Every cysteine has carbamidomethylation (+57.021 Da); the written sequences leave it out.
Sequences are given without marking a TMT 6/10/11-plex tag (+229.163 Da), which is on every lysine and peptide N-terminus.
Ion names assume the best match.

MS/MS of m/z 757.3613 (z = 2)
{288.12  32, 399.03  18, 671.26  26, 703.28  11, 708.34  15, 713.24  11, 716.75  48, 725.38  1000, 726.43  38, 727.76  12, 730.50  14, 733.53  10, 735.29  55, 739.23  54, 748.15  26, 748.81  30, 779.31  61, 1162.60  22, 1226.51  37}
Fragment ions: -
ID: none found
Neutral mass: 1512.708 Da

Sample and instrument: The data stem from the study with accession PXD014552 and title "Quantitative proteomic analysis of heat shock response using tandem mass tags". Taxonomy: Saccharomyces cerevisiae. Recorded for this sample: run type: fraction series; method: TMT 2-plex, multinotch SPS-MS3, Orbitrap Fusion. The fragment scans are low resolution (about ±0.5 m/z).